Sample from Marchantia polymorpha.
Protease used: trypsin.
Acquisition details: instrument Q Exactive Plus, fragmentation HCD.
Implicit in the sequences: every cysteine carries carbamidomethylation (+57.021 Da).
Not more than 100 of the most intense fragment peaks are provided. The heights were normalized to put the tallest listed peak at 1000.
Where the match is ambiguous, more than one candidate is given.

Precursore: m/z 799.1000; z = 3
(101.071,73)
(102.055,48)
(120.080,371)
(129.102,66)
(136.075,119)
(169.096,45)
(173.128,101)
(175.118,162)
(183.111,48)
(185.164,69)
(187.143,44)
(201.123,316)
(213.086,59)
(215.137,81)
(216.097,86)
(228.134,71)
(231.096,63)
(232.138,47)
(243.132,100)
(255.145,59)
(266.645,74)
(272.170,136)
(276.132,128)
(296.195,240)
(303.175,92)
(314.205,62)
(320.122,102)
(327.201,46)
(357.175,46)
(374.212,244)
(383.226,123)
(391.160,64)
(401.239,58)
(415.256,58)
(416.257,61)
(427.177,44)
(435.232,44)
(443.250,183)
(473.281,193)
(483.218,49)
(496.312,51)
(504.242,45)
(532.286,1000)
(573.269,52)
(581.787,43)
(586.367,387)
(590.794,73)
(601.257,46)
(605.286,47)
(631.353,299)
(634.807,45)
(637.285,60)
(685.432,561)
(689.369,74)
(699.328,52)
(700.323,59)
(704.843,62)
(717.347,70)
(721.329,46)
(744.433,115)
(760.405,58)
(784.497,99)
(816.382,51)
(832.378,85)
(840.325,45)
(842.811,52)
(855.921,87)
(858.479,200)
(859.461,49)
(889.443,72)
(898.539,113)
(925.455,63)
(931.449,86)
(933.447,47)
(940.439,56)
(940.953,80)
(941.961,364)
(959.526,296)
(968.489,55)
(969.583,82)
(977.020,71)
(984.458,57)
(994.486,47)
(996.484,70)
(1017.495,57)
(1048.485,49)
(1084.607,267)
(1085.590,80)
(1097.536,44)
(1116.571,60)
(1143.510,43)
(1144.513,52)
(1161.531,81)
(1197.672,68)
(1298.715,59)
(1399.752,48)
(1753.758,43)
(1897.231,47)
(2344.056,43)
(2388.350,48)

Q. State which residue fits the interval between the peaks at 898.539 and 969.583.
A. Measured gap 71.044 versus residue mass 71.037: a match to alanine (A).

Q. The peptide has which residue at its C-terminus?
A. Arginine [R].

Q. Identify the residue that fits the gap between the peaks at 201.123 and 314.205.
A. Measured gap 113.082 versus residue mass 113.084: a match to leucine or isoleucine (L/I).

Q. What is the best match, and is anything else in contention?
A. VTIEPAAGGEATTLDANVVLVAAGR
ID confidence: secure

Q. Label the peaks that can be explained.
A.
m/z 102.055: imm(E)
m/z 173.128: a2
m/z 175.118: y1
m/z 183.111: b2-18
m/z 201.123: b2
m/z 232.138: y2
m/z 296.195: b3-18
m/z 303.175: y3
m/z 314.205: b3
m/z 374.212: y4
m/z 415.256: a4
m/z 443.250: b4
m/z 473.281: y5
m/z 483.218: int PAAGGE
m/z 586.367: y6
m/z 685.432: y7
m/z 784.497: y8
m/z 898.539: y9
m/z 925.455: b10
m/z 968.489: y21-17^2+
m/z 969.583: y10
m/z 977.020: y21^2+
m/z 996.484: b11
m/z 1084.607: y11
m/z 1097.536: b12
m/z 1197.672: y12
m/z 1298.715: y13